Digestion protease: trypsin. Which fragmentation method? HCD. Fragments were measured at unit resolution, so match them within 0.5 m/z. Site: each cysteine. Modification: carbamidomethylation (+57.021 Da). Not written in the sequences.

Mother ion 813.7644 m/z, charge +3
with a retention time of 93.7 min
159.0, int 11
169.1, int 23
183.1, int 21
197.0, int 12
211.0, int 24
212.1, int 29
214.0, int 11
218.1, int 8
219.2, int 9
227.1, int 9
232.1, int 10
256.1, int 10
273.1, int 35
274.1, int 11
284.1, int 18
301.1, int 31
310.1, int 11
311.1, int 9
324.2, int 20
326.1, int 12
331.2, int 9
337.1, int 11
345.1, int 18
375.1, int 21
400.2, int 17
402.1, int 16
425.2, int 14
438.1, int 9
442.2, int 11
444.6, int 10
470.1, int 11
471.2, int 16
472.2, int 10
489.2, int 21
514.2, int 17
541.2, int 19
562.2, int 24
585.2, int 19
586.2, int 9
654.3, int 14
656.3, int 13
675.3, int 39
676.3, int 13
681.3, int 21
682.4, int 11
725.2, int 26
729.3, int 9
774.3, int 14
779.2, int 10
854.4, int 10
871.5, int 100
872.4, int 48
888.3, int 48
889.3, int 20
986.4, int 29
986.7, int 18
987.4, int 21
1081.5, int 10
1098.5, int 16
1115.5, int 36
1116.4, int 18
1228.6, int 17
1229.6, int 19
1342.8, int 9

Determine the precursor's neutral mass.
The expression (m/z − 1.00728) × 3 evaluates to 2438.271 Da.

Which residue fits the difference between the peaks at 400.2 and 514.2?
Gap: 114.0 | Match: asparagine (N) | Residue mass: 114.0

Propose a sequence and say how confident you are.
NWVNPNYPILLEDPVLCAIAK, 0.99

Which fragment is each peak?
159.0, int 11 Imm-W
169.1, int 23 ?
183.1, int 21 ?
197.0, int 12 ?
211.0, int 24 ?
212.1, int 29 ?
214.0, int 11 ?
218.1, int 8 y2
219.2, int 9 ?
227.1, int 9 ?
232.1, int 10 ?
256.1, int 10 ?
273.1, int 35 a2
274.1, int 11 ?
284.1, int 18 b2-17
301.1, int 31 b2
310.1, int 11 ?
311.1, int 9 ?
324.2, int 20 ?
326.1, int 12 ?
331.2, int 9 y3
337.1, int 11 ?
345.1, int 18 ?
375.1, int 21 ?
400.2, int 17 b3
402.1, int 16 y4
425.2, int 14 ?
438.1, int 9 ?
442.2, int 11 ?
444.6, int 10 ?
470.1, int 11 ?
471.2, int 16 ?
472.2, int 10 ?
489.2, int 21 ?
514.2, int 17 b4
541.2, int 19 ?
562.2, int 24 y5
585.2, int 19 ?
586.2, int 9 ?
654.3, int 14 ?
656.3, int 13 ?
675.3, int 39 y6
676.3, int 13 y6 iso1
681.3, int 21 ?
682.4, int 11 ?
725.2, int 26 b6
729.3, int 9 ?
774.3, int 14 y7
779.2, int 10 ?
854.4, int 10 ?
871.5, int 100 y8
872.4, int 48 y8 iso1
888.3, int 48 b7
889.3, int 20 b7 iso1
986.4, int 29 y9
986.7, int 18 ?
987.4, int 21 ?
1081.5, int 10 ?
1098.5, int 16 b9
1115.5, int 36 y10
1116.4, int 18 y10 iso1
1228.6, int 17 y11
1229.6, int 19 ?
1342.8, int 9 ?

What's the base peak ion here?
You are looking at y8 at m/z 871.5, which corresponds to the last 8 residues (PVLCAIAK), charge 1+.

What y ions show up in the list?
y2, y3, y4, y5, y6, y7, y8, y9, y10 and y11.